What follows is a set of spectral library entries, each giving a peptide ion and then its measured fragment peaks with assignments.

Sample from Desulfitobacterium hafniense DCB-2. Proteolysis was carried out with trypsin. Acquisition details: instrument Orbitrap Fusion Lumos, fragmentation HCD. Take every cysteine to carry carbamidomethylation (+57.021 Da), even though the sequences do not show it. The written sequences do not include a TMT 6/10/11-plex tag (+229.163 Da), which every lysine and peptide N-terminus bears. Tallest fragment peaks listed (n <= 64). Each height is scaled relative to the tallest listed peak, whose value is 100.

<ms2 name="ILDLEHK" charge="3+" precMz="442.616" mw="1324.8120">
<peak_list>
  <pt mz="102.056" intensity="6.56" assignment="imm E"/>
  <pt mz="110.073" intensity="54.25" assignment="imm H"/>
  <pt mz="156.079" intensity="8.91"/>
  <pt mz="157.136" intensity="1.65"/>
  <pt mz="160.146" intensity="1.41"/>
  <pt mz="161.143" intensity="1.18"/>
  <pt mz="173.152" intensity="2.42"/>
  <pt mz="176.085" intensity="2.38"/>
  <pt mz="176.162" intensity="2.30"/>
  <pt mz="183.116" intensity="1.23"/>
  <pt mz="186.156" intensity="2.14"/>
  <pt mz="188.162" intensity="2.86"/>
  <pt mz="201.126" intensity="2.43"/>
  <pt mz="211.661" intensity="1.43"/>
  <pt mz="218.153" intensity="1.33"/>
  <pt mz="221.107" intensity="9.15"/>
  <pt mz="221.163" intensity="1.30"/>
  <pt mz="229.170" intensity="1.43"/>
  <pt mz="230.174" intensity="75.34" assignment="whole tag"/>
  <pt mz="234.172" intensity="3.49"/>
  <pt mz="248.170" intensity="6.81"/>
  <pt mz="248.185" intensity="2.01"/>
  <pt mz="249.102" intensity="8.22" assignment="int. EH-H2O"/>
  <pt mz="256.674" intensity="1.04"/>
  <pt mz="257.175" intensity="64.75" assignment="y2^2"/>
  <pt mz="267.113" intensity="2.67" assignment="int. EH"/>
  <pt mz="312.692" intensity="11.07" assignment="y3-H2O^2"/>
  <pt mz="313.249" intensity="2.54"/>
  <pt mz="315.264" intensity="4.70" assignment="a1"/>
  <pt mz="331.260" intensity="1.97"/>
  <pt mz="342.276" intensity="1.42"/>
  <pt mz="343.260" intensity="22.05" assignment="b1"/>
  <pt mz="355.214" intensity="1.45"/>
  <pt mz="356.213" intensity="1.04"/>
  <pt mz="358.224" intensity="1.30"/>
  <pt mz="359.222" intensity="1.13"/>
  <pt mz="359.255" intensity="2.64" assignment="y1-NH3"/>
  <pt mz="360.229" intensity="1.43"/>
  <pt mz="375.279" intensity="1.42"/>
  <pt mz="376.282" intensity="85.89" assignment="y1"/>
  <pt mz="378.241" intensity="1.30" assignment="y4^2"/>
  <pt mz="386.266" intensity="2.63"/>
  <pt mz="428.350" intensity="1.08" assignment="a2"/>
  <pt mz="456.346" intensity="14.20" assignment="b2"/>
  <pt mz="473.373" intensity="1.96"/>
  <pt mz="495.332" intensity="1.73" assignment="y2-H2O"/>
  <pt mz="499.389" intensity="1.32"/>
  <pt mz="513.343" intensity="27.95" assignment="y2"/>
  <pt mz="570.372" intensity="1.51"/>
  <pt mz="571.374" intensity="100.00" assignment="b3"/>
  <pt mz="624.377" intensity="4.75" assignment="y3-H2O"/>
  <pt mz="642.388" intensity="3.87" assignment="y3"/>
  <pt mz="656.465" intensity="2.91" assignment="a4"/>
  <pt mz="684.460" intensity="13.72" assignment="b4"/>
  <pt mz="755.473" intensity="1.20" assignment="y4"/>
  <pt mz="785.509" intensity="5.03" assignment="a5"/>
  <pt mz="813.504" intensity="12.00" assignment="b5"/>
  <pt mz="870.502" intensity="1.26" assignment="y5"/>
</peak_list>
</ms2>
Confidence: 99%

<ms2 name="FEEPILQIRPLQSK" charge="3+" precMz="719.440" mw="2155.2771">
<peak_list>
  <pt mz="169.135" intensity="18.04"/>
  <pt mz="175.121" intensity="21.04"/>
  <pt mz="178.250" intensity="9.41"/>
  <pt mz="183.151" intensity="12.25"/>
  <pt mz="188.161" intensity="10.45"/>
  <pt mz="197.130" intensity="16.38"/>
  <pt mz="211.146" intensity="10.97"/>
  <pt mz="226.084" intensity="10.44"/>
  <pt mz="230.172" intensity="100.00" assignment="whole tag"/>
  <pt mz="242.152" intensity="7.66"/>
  <pt mz="244.095" intensity="18.87"/>
  <pt mz="301.246" intensity="6.97"/>
  <pt mz="311.174" intensity="24.30"/>
  <pt mz="315.262" intensity="9.10"/>
  <pt mz="329.242" intensity="22.01"/>
  <pt mz="349.247" intensity="12.12" assignment="a1"/>
  <pt mz="358.139" intensity="9.63"/>
  <pt mz="376.280" intensity="12.67" assignment="y1"/>
  <pt mz="377.243" intensity="16.61" assignment="b1"/>
  <pt mz="440.218" intensity="16.97"/>
  <pt mz="442.327" intensity="27.62"/>
  <pt mz="463.313" intensity="15.45" assignment="y2"/>
  <pt mz="478.291" intensity="9.21" assignment="a2"/>
  <pt mz="506.287" intensity="28.56" assignment="b2"/>
  <pt mz="537.236" intensity="6.72"/>
  <pt mz="554.262" intensity="9.85"/>
  <pt mz="555.412" intensity="16.58"/>
  <pt mz="591.372" intensity="14.83" assignment="y3"/>
  <pt mz="607.335" intensity="15.52" assignment="a3"/>
  <pt mz="612.434" intensity="12.51"/>
  <pt mz="635.330" intensity="46.84" assignment="b3"/>
  <pt mz="653.331" intensity="6.73"/>
  <pt mz="664.396" intensity="6.78"/>
  <pt mz="665.397" intensity="7.93"/>
  <pt mz="669.456" intensity="78.77"/>
  <pt mz="704.455" intensity="7.47" assignment="y4"/>
  <pt mz="732.384" intensity="13.82" assignment="b4"/>
  <pt mz="740.530" intensity="35.76"/>
  <pt mz="761.494" intensity="24.24" assignment="y11^2"/>
  <pt mz="761.996" intensity="28.09" assignment="y11^2 13C"/>
  <pt mz="768.525" intensity="98.70"/>
  <pt mz="778.481" intensity="10.14"/>
  <pt mz="801.511" intensity="43.17" assignment="y5"/>
  <pt mz="817.473" intensity="9.18" assignment="a5"/>
  <pt mz="826.016" intensity="10.27" assignment="y12^2"/>
  <pt mz="845.469" intensity="36.15" assignment="b5"/>
  <pt mz="891.039" intensity="12.85"/>
  <pt mz="900.026" intensity="7.38"/>
  <pt mz="940.586" intensity="14.63" assignment="y6-NH3"/>
  <pt mz="958.554" intensity="18.52" assignment="b6"/>
  <pt mz="964.574" intensity="10.97"/>
  <pt mz="964.648" intensity="11.68"/>
  <pt mz="991.582" intensity="10.06"/>
  <pt mz="993.085" intensity="10.02"/>
  <pt mz="999.593" intensity="14.07"/>
  <pt mz="1000.093" intensity="44.29"/>
  <pt mz="1086.613" intensity="10.13" assignment="b7"/>
  <pt mz="1095.596" intensity="13.69"/>
  <pt mz="1279.718" intensity="8.67"/>
  <pt mz="1280.720" intensity="17.49"/>
  <pt mz="1283.727" intensity="14.93"/>
  <pt mz="1364.854" intensity="11.72"/>
  <pt mz="1367.862" intensity="11.12"/>
  <pt mz="1521.978" intensity="7.94" assignment="y11"/>
</peak_list>
</ms2>
Confidence: 99%

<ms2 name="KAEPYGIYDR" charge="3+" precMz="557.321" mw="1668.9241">
<peak_list>
  <pt mz="116.072" intensity="6.79"/>
  <pt mz="136.077" intensity="35.68" assignment="imm Y"/>
  <pt mz="158.094" intensity="11.74" assignment="y1-NH3"/>
  <pt mz="175.121" intensity="100.00" assignment="y1"/>
  <pt mz="230.173" intensity="38.80" assignment="whole tag"/>
  <pt mz="233.131" intensity="13.68" assignment="int. PY-CO"/>
  <pt mz="247.199" intensity="5.04"/>
  <pt mz="261.126" intensity="6.16" assignment="int. PY"/>
  <pt mz="273.122" intensity="14.23" assignment="y2-NH3"/>
  <pt mz="279.100" intensity="7.42" assignment="int. YD"/>
  <pt mz="280.223" intensity="18.94"/>
  <pt mz="294.221" intensity="16.17" assignment="b1^2"/>
  <pt mz="315.742" intensity="20.88"/>
  <pt mz="318.148" intensity="19.67" assignment="int. PYG"/>
  <pt mz="329.740" intensity="14.12" assignment="b2^2"/>
  <pt mz="380.264" intensity="55.15"/>
  <pt mz="394.262" intensity="64.68" assignment="b3^2"/>
  <pt mz="403.238" intensity="9.40"/>
  <pt mz="429.309" intensity="5.99"/>
  <pt mz="431.233" intensity="6.05" assignment="int. PYGI"/>
  <pt mz="433.314" intensity="6.58"/>
  <pt mz="436.187" intensity="14.13" assignment="y3-NH3"/>
  <pt mz="442.789" intensity="16.94" assignment="b4^2"/>
  <pt mz="453.214" intensity="8.74" assignment="y3"/>
  <pt mz="510.324" intensity="21.07"/>
  <pt mz="524.322" intensity="19.00" assignment="b5^2"/>
  <pt mz="551.653" intensity="5.67"/>
  <pt mz="552.833" intensity="73.32" assignment="b6^2"/>
  <pt mz="566.300" intensity="6.80" assignment="y4"/>
  <pt mz="587.435" intensity="7.36" assignment="b1"/>
  <pt mz="595.378" intensity="13.94"/>
  <pt mz="601.396" intensity="5.22"/>
  <pt mz="602.394" intensity="5.60"/>
  <pt mz="604.402" intensity="4.98"/>
  <pt mz="605.401" intensity="4.99"/>
  <pt mz="609.376" intensity="18.90" assignment="b7^2"/>
  <pt mz="623.321" intensity="25.42" assignment="y5"/>
  <pt mz="629.392" intensity="8.96"/>
  <pt mz="630.389" intensity="9.72"/>
  <pt mz="632.398" intensity="9.11"/>
  <pt mz="633.396" intensity="10.29"/>
  <pt mz="658.473" intensity="6.12" assignment="b2"/>
  <pt mz="720.895" intensity="6.53"/>
  <pt mz="721.397" intensity="8.03"/>
  <pt mz="747.908" intensity="5.38"/>
  <pt mz="748.418" intensity="11.99" assignment="b9^2"/>
  <pt mz="748.922" intensity="18.27" assignment="b9^2 13C"/>
  <pt mz="749.410" intensity="5.93"/>
  <pt mz="756.416" intensity="28.48"/>
  <pt mz="756.916" intensity="61.35"/>
  <pt mz="758.419" intensity="50.30"/>
  <pt mz="759.522" intensity="6.83" assignment="a3"/>
  <pt mz="786.386" intensity="17.81" assignment="y6"/>
  <pt mz="787.517" intensity="14.92" assignment="b3"/>
  <pt mz="866.417" intensity="6.35" assignment="y7-NH3"/>
  <pt mz="883.439" intensity="84.99" assignment="y7"/>
  <pt mz="1012.483" intensity="7.06" assignment="y8"/>
  <pt mz="1083.520" intensity="20.27" assignment="y9"/>
  <pt mz="1104.657" intensity="9.94" assignment="b6"/>
  <pt mz="1338.696" intensity="5.37"/>
  <pt mz="1343.686" intensity="4.90"/>
  <pt mz="1353.692" intensity="13.64"/>
  <pt mz="1359.713" intensity="10.62"/>
  <pt mz="1361.706" intensity="12.03"/>
</peak_list>
</ms2>
Confidence: 99%

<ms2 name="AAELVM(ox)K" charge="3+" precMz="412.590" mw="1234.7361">
<peak_list>
  <pt mz="102.056" intensity="1.50" assignment="imm E"/>
  <pt mz="120.082" intensity="1.00"/>
  <pt mz="157.127" intensity="1.44"/>
  <pt mz="166.088" intensity="2.14"/>
  <pt mz="188.161" intensity="1.41"/>
  <pt mz="193.144" intensity="3.93"/>
  <pt mz="230.163" intensity="9.38"/>
  <pt mz="230.172" intensity="18.26" assignment="whole tag"/>
  <pt mz="273.215" intensity="5.20" assignment="a1"/>
  <pt mz="279.697" intensity="1.77"/>
  <pt mz="301.211" intensity="12.40" assignment="b1"/>
  <pt mz="301.247" intensity="1.19"/>
  <pt mz="332.289" intensity="2.01"/>
  <pt mz="344.253" intensity="5.66" assignment="a2"/>
  <pt mz="372.248" intensity="26.03" assignment="b2"/>
  <pt mz="376.280" intensity="21.98" assignment="y1"/>
  <pt mz="386.264" intensity="3.88"/>
  <pt mz="388.304" intensity="3.29"/>
  <pt mz="431.287" intensity="1.07"/>
  <pt mz="432.294" intensity="5.58"/>
  <pt mz="459.318" intensity="53.56" assignment="y2-CH4SO"/>
  <pt mz="473.297" intensity="21.86" assignment="a3"/>
  <pt mz="487.313" intensity="1.47"/>
  <pt mz="500.290" intensity="1.47"/>
  <pt mz="501.292" intensity="100.00" assignment="b3"/>
  <pt mz="508.293" intensity="1.42"/>
  <pt mz="523.317" intensity="16.20" assignment="y2"/>
  <pt mz="558.388" intensity="7.34" assignment="y3-CH4SO"/>
  <pt mz="568.372" intensity="4.18"/>
  <pt mz="586.383" intensity="9.74" assignment="a4"/>
  <pt mz="596.367" intensity="1.84" assignment="b4-H2O"/>
  <pt mz="614.378" intensity="29.66" assignment="b4"/>
  <pt mz="622.386" intensity="1.46" assignment="y3"/>
  <pt mz="713.447" intensity="2.13" assignment="b5"/>
</peak_list>
</ms2>
Confidence: 99%